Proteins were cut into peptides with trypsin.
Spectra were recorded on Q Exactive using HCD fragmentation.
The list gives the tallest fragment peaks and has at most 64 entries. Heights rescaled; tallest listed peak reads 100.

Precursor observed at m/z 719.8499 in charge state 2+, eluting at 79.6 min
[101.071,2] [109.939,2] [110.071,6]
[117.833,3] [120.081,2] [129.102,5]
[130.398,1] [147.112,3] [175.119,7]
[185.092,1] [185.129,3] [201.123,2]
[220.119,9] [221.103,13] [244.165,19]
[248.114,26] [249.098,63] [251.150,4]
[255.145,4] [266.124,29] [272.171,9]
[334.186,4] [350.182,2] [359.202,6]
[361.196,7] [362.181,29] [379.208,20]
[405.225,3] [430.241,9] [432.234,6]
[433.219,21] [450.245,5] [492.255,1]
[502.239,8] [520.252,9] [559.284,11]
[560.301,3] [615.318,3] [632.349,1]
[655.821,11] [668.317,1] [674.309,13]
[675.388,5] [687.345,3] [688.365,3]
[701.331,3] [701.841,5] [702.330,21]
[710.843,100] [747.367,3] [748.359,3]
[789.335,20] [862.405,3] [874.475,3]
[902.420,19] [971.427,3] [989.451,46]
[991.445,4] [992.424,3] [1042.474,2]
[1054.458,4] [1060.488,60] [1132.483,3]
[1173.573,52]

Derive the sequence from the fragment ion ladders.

For the precursor at m/z 719.8499 in charge state 2+, the neutral mass is 1437.685 Da.

y ladder as read from the C-terminus, with water plus a proton (19.018) as the base:
y1 175.119: +156.101 = R
y2 272.171: +97.052 = P
y3 359.202: +87.031 = S
y4 430.241: +71.039 = A
y5 559.284: +129.043 = E
y6 674.309: +115.025 = D
y7 789.335: +115.026 = D
y8 902.420: +113.085 = L/I
y9 989.451: +87.031 = S
y10 1060.488: +71.037 = A
y11 1173.573: +113.085 = L/I
What is left from the last y ion to MH+: 265.12 = a gap (could be H + Q, in either order)

Start at 1.007 (a proton) and follow the b series from the N-terminus:
b2 266.124: +265.117 = a gap (could be H + Q, in either order)
b3 379.208: +113.084 = L/I
b4 450.245: +71.037 = A

So far the sequence reads <265.117>LASLDDEASPR, with masses in place of the unread parts. L is written for L/I.

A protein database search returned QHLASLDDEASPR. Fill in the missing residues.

The gap of 265.117 is QH, calculated 265.117.
Total: 1437.685 Da calculated, 1437.685 Da from the precursor.

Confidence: almost certain
Assigned peaks: a1 (101.071) | immonium H (110.071) | y1 (175.119) | internal SP (185.092) | internal LA (185.129) | internal SL (201.123) | b2-H2O (248.114) | b2-NH3 (249.098) | internal HL (251.150) | y2-NH3 (255.145) | b2 (266.124) | y2 (272.171) | y3 (359.202) | b3-H2O (361.196) | b3-NH3 (362.181) | b3 (379.208) | y4 (430.241) | b4-H2O (432.234) | b4-NH3 (433.219) | b4 (450.245) | b5-NH3 (520.252) | y5 (559.284) | b6-H2O (632.349) | y12++ (655.821) | y6 (674.309) | precursor-H2O++ (710.843) | b7-NH3 (748.359) | y7 (789.335) | b8-H2O (862.405) | y8 (902.420) | y9 (989.451) | b9-H2O (991.445) | b9-NH3 (992.424) | y10-H2O (1042.474) | y10 (1060.488) | y11 (1173.573)